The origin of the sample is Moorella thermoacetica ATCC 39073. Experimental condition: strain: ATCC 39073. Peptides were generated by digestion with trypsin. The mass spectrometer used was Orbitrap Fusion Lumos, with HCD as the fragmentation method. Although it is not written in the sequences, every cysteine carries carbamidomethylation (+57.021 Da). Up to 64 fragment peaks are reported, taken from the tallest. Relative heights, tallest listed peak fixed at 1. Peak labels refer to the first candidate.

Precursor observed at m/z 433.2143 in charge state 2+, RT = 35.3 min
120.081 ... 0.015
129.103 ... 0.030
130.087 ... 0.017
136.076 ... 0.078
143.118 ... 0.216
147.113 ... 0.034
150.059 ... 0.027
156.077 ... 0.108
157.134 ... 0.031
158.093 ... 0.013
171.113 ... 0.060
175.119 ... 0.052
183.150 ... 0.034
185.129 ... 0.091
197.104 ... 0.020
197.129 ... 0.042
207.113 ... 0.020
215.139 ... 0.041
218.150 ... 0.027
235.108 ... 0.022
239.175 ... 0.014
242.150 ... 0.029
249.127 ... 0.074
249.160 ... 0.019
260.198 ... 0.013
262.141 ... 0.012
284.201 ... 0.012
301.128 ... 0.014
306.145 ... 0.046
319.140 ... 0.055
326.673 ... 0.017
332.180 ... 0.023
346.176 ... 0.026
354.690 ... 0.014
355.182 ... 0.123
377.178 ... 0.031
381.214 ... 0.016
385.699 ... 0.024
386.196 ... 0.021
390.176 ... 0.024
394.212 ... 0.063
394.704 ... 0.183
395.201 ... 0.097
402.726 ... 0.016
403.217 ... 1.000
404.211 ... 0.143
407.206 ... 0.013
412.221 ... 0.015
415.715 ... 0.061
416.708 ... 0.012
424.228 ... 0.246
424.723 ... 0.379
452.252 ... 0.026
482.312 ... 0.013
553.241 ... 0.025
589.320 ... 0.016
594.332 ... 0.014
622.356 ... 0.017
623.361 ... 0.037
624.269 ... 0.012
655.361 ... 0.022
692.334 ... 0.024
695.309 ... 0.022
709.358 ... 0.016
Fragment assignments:
156.077	y1
319.140	y2
390.176	y3
553.241	y4
695.309	y6
171.113	b2
242.150	b3
301.128	y2-18
143.118	a2
136.076	imm(Y)
Ranking:
1. GIAAYAYH (prob. 0.80)
2. something unlisted (prob. 0.20)
Observed mass: 864.414 Da